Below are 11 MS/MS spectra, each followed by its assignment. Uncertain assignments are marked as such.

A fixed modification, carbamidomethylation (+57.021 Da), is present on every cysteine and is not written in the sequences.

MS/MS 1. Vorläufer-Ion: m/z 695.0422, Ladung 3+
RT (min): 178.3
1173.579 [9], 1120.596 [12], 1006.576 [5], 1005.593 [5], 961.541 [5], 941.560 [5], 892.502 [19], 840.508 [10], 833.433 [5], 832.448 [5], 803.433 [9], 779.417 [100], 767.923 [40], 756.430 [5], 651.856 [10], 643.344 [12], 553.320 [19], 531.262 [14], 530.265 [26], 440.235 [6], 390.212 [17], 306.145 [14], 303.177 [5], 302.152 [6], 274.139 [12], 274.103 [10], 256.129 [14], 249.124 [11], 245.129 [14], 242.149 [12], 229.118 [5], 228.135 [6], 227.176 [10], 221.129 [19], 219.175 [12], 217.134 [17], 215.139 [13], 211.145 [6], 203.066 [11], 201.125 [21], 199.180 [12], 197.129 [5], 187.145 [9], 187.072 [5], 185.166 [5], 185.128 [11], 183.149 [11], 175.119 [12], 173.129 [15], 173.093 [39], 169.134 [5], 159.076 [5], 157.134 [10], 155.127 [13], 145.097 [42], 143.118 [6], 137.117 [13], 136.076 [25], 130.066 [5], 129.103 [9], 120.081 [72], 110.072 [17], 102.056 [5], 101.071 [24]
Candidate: TATFGAPFGLDLLPELHQR - 0.99
PTMs: none
Monoisotopic mass: 2082.0898 Da
Matched intensity: 70%
Residues whose order the peaks leave open: T1-A2, F4-G5, P7-D11, P14-E15
Assignments:
  175.12 y1
  303.18 y2
  440.24 y3
  553.32 y4
  779.42 y6
  390.21 y6²⁺
  892.50 y7
  1005.59 y8
  767.92 y13²⁺
  803.43 y14²⁺
  173.09 b2
  274.14 b3
  256.13 b3-H2O
  531.26 b6-H2O
  145.10 a2
  183.15 LP-CO internal
  199.18 LL-CO internal
  201.13 LD-CO internal
  211.15 LP internal
  217.13 PF-CO internal
  221.13 TF-CO internal
  227.18 LL internal
  229.12 LD internal
  245.13 PF internal
  249.12 TF internal
  302.15 PFG internal
  306.15 TFG internal
  530.27 PFGLD internal
  643.34 PFGLDL internal
  101.07 immonium Q
  102.06 immonium E
  110.07 immonium H
  120.08 immonium F

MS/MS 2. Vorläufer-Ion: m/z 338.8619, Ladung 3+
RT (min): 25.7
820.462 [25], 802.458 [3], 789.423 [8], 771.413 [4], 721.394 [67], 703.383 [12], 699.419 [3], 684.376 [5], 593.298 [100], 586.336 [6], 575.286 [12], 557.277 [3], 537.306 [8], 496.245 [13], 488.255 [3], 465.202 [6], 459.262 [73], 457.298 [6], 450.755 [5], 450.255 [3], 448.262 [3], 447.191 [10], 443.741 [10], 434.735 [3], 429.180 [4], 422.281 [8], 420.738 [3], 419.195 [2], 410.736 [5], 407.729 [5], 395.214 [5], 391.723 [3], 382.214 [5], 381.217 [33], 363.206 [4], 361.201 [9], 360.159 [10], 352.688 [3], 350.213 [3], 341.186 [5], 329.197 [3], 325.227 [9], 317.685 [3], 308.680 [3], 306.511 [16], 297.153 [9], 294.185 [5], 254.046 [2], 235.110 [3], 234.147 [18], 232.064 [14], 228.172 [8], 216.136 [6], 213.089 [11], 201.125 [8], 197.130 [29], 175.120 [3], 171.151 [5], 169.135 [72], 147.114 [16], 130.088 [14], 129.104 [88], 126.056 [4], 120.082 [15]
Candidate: PPVKPDFSK - 0.99
PTMs: none
Monoisotopic mass: 1013.5546 Da
Matched intensity: 86%
Residues whose order the peaks leave open: none
Assignments:
  147.11 y1
  234.15 y2
  381.22 y3
  496.25 y4
  593.30 y5
  297.15 y5²⁺
  721.39 y6
  361.20 y6²⁺
  820.46 y7
  410.74 y7²⁺
  459.26 y8²⁺
  306.51 y8³⁺
  294.19 b3
  422.28 b4
  317.69 b6²⁺
  434.74 b8²⁺
  129.10 y1-H2O
  130.09 y1-NH3
  216.14 y2-H2O
  363.21 y3-H2O
  575.29 y5-H2O
  703.38 y6-H2O
  352.69 y6-NH3²⁺
  802.46 y7-H2O
  450.26 y8-H2O²⁺
  308.68 b6-H2O²⁺
  382.21 b7-H2O²⁺
  169.14 PV-CO internal
  197.13 PV internal
  213.09 PD internal
  228.17 VK internal
  235.11 FS internal
  325.23 PVK internal
  341.19 KPD internal
  360.16 PDF internal
  447.19 PDFS internal
  488.26 KPDF internal
  537.31 PVKPD internal
  684.38 PVKPDF internal
  120.08 immonium F

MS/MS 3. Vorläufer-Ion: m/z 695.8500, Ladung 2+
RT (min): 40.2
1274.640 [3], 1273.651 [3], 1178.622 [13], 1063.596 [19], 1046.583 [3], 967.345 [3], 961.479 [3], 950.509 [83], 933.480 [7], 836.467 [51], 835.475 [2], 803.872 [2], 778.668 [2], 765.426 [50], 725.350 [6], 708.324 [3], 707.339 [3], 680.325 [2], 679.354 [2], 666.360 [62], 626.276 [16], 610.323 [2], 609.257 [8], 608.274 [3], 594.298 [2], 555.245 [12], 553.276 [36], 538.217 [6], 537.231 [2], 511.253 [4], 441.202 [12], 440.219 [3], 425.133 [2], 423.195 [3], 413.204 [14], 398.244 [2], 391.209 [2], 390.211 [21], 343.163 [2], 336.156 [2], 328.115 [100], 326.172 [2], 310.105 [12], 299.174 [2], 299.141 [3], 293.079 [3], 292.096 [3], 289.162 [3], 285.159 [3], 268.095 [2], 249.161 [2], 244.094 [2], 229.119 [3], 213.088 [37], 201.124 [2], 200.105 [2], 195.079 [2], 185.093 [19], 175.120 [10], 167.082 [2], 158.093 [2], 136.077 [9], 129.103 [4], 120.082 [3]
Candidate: DPDLNAVLYTNR - 0.90
PTMs: none
Monoisotopic mass: 1389.6888 Da
Matched intensity: 91%
Residues whose order the peaks leave open: D1-P2
Assignments:
  175.12 y1
  289.16 y2
  390.21 y3
  553.28 y4
  666.36 y5
  765.43 y6
  836.47 y7
  950.51 y8
  1063.60 y9
  1178.62 y10
  213.09 b2
  328.12 b3
  441.20 b4
  555.25 b5
  626.28 b6
  725.35 b7
  158.09 y1-NH3
  933.48 y8-NH3
  195.08 b2-H2O
  310.11 b3-H2O
  537.23 b5-H2O
  538.22 b5-NH3
  608.27 b6-H2O
  609.26 b6-NH3
  707.34 b7-H2O
  708.32 b7-NH3
  185.09 a2
  413.20 a4
  201.12 DL-CO internal
  229.12 DL internal
  285.16 NAV internal
  299.17 LNA internal
  326.17 PDL internal
  343.16 DLN internal
  398.24 LNAV internal
  440.22 PDLN internal
  511.25 PDLNA internal
  610.32 PDLNAV internal
  136.08 immonium Y

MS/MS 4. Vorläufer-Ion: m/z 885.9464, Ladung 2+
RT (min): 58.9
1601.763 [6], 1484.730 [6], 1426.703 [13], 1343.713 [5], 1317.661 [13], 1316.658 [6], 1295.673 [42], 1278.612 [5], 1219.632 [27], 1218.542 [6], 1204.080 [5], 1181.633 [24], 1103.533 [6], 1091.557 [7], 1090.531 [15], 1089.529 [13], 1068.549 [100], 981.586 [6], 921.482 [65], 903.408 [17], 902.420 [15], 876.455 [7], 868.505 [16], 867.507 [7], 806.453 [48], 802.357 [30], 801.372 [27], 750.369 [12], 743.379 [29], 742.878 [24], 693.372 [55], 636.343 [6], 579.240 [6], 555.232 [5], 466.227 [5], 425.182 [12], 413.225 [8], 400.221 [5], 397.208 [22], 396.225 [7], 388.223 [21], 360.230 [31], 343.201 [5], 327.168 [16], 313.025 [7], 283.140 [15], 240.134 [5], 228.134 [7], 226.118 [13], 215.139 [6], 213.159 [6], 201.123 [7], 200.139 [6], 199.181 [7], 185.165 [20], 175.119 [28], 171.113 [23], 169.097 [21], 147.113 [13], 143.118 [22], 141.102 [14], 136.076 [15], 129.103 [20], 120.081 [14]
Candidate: AVSSMNLFDLGGQYLR - 0.99
PTMs: none
Monoisotopic mass: 1769.8771 Da
Matched intensity: 45%
Residues whose order the peaks leave open: A1-V2, G12-L15
Assignments:
  175.12 y1
  636.34 y5
  693.37 y6
  806.45 y7
  921.48 y8
  1068.55 y9
  1181.63 y10
  1295.67 y11
  1426.70 y12
  171.11 b2
  240.13 b3-H2O
  327.17 b4-H2O
  143.12 a2
  200.14 NL-CO internal
  228.13 NL internal
  120.08 immonium F
  136.08 immonium Y

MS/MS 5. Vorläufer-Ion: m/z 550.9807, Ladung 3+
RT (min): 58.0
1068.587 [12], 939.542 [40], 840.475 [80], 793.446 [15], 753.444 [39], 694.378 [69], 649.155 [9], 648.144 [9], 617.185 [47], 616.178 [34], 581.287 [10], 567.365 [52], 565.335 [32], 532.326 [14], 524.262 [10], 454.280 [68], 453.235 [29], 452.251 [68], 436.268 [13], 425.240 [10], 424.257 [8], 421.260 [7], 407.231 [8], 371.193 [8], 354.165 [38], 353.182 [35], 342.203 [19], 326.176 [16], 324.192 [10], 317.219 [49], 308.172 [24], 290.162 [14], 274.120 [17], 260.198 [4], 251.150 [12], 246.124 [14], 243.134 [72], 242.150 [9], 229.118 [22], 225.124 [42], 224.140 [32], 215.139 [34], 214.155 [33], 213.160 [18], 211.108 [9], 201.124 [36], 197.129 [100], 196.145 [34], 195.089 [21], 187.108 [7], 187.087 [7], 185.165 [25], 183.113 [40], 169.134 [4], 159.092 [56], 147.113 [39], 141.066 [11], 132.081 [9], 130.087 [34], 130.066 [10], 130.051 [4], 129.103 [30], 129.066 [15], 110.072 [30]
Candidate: QLEVLEVSWLHGLK - 0.99
PTMs: none
Monoisotopic mass: 1649.9141 Da
Matched intensity: 76%
Residues whose order the peaks leave open: Q1-L2, V4-L5
Assignments:
  147.11 y1
  260.20 y2
  317.22 y3
  454.28 y4
  567.37 y5
  753.44 y6
  840.48 y7
  939.54 y8
  1068.59 y9
  242.15 b2
  371.19 b3
  129.10 y1-H2O
  130.09 y1-NH3
  436.27 y4-H2O
  224.14 b2-H2O
  225.12 b2-NH3
  353.18 b3-H2O
  354.17 b3-NH3
  452.25 b4-H2O
  453.24 b4-NH3
  565.34 b5-H2O
  694.38 b6-H2O
  793.45 b7-H2O
  214.16 a2
  185.17 VL-CO internal
  187.11 VS internal
  195.09 HG internal
  201.12 EV-CO internal
  211.11 EV-H2O internal
  213.16 VL internal
  215.14 LE-CO internal
  229.12 EV internal
  243.13 LE internal
  246.12 SW-CO internal
  251.15 LH internal
  274.12 SW internal
  308.17 LHG internal
  324.19 LEV-H2O internal
  342.20 LEV internal
  421.26 LHGL internal
  524.26 SWLH internal
  110.07 immonium H
  159.09 immonium W

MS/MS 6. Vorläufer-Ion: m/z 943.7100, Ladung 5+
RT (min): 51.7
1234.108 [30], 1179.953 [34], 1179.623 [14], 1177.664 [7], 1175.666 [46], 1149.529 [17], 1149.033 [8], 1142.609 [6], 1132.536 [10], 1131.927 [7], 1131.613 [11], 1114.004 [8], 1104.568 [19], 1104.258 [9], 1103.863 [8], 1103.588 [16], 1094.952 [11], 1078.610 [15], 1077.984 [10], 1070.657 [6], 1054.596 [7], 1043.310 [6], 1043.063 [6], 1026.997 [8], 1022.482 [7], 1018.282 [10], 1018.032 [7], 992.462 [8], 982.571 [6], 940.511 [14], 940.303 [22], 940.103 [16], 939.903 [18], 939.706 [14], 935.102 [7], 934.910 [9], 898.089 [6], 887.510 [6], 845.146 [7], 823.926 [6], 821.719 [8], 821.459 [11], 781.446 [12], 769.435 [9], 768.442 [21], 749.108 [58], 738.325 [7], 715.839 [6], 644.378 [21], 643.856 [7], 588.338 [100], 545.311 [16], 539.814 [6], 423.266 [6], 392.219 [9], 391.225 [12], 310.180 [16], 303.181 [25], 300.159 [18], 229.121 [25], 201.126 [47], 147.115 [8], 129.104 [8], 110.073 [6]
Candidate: (ac)-M(ox)NRICVLDVDLQGVRNIKATDLRPIYISVQPPSLHVLEQR - 0.60 or none of these - 0.40
Assignments:
  303.18 y2
  545.31 y4
  644.38 y5
  781.45 y6
  391.23 y6²⁺
  1078.61 y9
  539.81 y9²⁺
  1175.67 y10
  588.34 y10²⁺
  749.11 y19³⁺
  887.51 y23³⁺
  643.86 y11-NH3²⁺
  110.07 immonium H

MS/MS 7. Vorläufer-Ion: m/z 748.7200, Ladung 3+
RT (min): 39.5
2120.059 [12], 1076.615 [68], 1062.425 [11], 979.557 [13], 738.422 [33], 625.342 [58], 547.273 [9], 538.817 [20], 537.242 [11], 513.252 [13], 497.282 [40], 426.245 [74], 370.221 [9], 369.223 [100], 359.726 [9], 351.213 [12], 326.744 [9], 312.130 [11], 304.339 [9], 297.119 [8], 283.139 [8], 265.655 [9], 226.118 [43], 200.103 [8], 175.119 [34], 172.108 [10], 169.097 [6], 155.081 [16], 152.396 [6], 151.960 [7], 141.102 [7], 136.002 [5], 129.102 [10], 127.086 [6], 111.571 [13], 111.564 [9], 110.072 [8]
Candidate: GAGSGPGAGQQQATPGALLQAGPPR - 0.90
PTMs: none
Monoisotopic mass: 2243.1407 Da
Matched intensity: 77%
Residues whose order the peaks leave open: G1-T14, G16-L18
Assignments:
  175.12 y1
  369.22 y3
  426.25 y4
  497.28 y5
  625.34 y6
  738.42 y7
  979.56 y10
  1076.62 y11
  538.82 y11²⁺
  351.21 y3-H2O
  312.13 b5-H2O
  537.24 b8-H2O
  127.09 GP-CO internal
  155.08 GP internal
  172.11 QA-CO internal
  200.10 QA internal
  226.12 PGA internal
  283.14 GPGA internal

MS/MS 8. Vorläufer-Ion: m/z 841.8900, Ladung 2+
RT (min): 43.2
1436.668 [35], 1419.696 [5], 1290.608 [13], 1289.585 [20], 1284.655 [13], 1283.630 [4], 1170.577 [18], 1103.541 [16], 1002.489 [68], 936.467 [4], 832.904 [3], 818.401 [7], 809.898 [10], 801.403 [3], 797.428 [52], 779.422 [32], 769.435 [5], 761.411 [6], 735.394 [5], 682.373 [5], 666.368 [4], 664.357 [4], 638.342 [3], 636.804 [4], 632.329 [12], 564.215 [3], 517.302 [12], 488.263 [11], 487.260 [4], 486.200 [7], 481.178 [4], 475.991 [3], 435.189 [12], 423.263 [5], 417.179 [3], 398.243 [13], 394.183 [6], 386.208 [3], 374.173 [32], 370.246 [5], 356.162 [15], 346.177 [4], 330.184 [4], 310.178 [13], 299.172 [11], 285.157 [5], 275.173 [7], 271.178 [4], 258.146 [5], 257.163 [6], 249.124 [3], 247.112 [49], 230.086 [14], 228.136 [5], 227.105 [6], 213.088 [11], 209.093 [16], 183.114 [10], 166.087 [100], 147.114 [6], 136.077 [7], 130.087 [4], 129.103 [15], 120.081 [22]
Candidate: VM(ox)FGETPSWDLEQK - 0.99
PTMs: oxidation on M2
Monoisotopic mass: 1681.7658 Da
Matched intensity: 42%
Residues whose order the peaks leave open: V1-M2, G4-E5, P7-S8, L11-E12
Assignments:
  147.11 y1
  275.17 y2
  517.30 y4
  632.33 y5
  818.40 y6
  1002.49 y8
  1103.54 y9
  1289.59 y11
  1436.67 y12
  247.11 b2
  394.18 b3
  129.10 y1-H2O
  130.09 y1-NH3
  257.16 y2-H2O
  258.15 y2-NH3
  386.21 y3-H2O
  183.11 b2-CH4SO
  330.18 b3-CH4SO
  809.90 precursor-CH4SO²⁺
  435.19 FGET internal
  481.18 M(ox)FGE internal
  486.20 PSWD internal
  120.08 immonium F

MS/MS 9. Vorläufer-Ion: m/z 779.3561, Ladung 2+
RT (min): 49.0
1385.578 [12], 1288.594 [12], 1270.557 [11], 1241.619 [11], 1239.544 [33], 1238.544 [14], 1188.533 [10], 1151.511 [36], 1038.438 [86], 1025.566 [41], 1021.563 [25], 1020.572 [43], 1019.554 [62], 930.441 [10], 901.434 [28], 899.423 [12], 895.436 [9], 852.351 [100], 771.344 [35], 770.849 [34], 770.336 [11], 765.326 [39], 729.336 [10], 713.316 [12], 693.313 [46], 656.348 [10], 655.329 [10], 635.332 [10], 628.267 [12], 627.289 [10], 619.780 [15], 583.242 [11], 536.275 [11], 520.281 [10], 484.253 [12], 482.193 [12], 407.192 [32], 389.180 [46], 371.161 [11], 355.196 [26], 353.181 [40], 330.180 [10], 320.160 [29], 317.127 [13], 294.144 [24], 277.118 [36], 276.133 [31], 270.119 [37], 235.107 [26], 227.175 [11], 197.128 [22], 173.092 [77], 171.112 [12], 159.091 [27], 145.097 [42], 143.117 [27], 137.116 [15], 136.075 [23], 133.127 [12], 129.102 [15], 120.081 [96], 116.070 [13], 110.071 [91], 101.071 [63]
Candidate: TAFSLWSHEQTHN - 0.99
PTMs: none
Monoisotopic mass: 1556.7008 Da
Matched intensity: 58%
Residues whose order the peaks leave open: T1-A2, E9-T11, H12-N13
Assignments:
  270.12 y2
  628.27 y5
  765.33 y6
  852.35 y7
  1038.44 y8
  1151.51 y9
  1238.54 y10
  619.78 y10²⁺
  693.31 y11²⁺
  173.09 b2
  320.16 b3
  407.19 b4
  520.28 b5
  930.44 b8
  1288.59 b11
  482.19 y4-NH3
  389.18 b4-H2O
  145.10 a2
  770.85 precursor-NH3²⁺
  235.11 FS internal
  101.07 immonium Q
  110.07 immonium H
  120.08 immonium F
  159.09 immonium W
  771.34 precursor-NH3²⁺ isotope

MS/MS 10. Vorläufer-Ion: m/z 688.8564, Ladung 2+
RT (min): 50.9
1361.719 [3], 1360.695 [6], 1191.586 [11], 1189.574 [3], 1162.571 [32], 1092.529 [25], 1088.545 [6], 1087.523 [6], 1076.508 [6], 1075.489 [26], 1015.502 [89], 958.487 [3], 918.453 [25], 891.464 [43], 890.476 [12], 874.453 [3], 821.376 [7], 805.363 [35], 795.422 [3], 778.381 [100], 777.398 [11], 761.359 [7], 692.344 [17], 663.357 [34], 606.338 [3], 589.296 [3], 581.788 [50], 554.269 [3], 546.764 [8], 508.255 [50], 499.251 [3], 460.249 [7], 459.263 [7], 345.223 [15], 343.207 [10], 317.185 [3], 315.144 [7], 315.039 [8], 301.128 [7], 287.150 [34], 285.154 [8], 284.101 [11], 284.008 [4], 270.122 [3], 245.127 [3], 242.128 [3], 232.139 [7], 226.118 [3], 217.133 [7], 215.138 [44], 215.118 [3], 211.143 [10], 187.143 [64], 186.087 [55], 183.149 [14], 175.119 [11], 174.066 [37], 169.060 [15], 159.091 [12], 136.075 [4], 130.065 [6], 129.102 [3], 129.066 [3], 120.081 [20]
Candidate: TIFPLDTEDAVR - 0.99
PTMs: none
Monoisotopic mass: 1375.6983 Da
Matched intensity: 45%
Residues whose order the peaks leave open: T1-I2, D6-T7, A10-V11
Assignments:
  175.12 y1
  345.22 y3
  460.25 y4
  589.30 y5
  805.36 y7
  918.45 y8
  1015.50 y9
  508.26 y9²⁺
  1162.57 y10
  581.79 y10²⁺
  215.14 b2
  459.26 b4
  499.25 y9-H2O²⁺
  187.14 a2
  183.15 PL-CO internal
  211.14 PL internal
  217.13 FP-CO internal
  245.13 FP internal
  120.08 immonium F

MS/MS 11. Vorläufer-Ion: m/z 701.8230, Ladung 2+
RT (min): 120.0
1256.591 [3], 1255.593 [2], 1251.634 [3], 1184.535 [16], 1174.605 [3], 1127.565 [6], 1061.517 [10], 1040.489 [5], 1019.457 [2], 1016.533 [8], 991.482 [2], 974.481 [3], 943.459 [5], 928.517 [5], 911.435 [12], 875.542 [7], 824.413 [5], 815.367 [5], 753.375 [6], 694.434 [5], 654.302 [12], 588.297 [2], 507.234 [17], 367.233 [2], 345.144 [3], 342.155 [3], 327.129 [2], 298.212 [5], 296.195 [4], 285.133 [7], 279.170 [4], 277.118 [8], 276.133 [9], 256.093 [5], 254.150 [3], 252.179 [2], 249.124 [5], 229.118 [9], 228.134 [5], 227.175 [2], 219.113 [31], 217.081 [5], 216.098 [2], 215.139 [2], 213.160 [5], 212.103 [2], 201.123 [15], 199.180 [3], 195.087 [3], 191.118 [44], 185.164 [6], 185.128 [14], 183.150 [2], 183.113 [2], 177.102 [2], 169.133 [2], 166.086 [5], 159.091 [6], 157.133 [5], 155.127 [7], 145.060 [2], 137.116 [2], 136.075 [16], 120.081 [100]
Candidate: FAGSESAVFHGFF - 0.99
PTMs: none
Monoisotopic mass: 1401.6354 Da
Matched intensity: 56%
Residues whose order the peaks leave open: F1-A2, H10-F12
Assignments:
  166.09 y1
  507.23 y4
  654.30 y5
  753.38 y6
  824.41 y7
  911.44 y8
  1040.49 y9
  1184.54 y11
  219.11 b2
  276.13 b3
  191.12 a2
  145.06 GS internal
  195.09 HG internal
  216.10 AGS internal
  217.08 SE internal
  285.13 FH internal
  342.16 FHG internal
  120.08 immonium F

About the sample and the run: Derived from Homo sapiens. MS/MS fragmentation: HCD.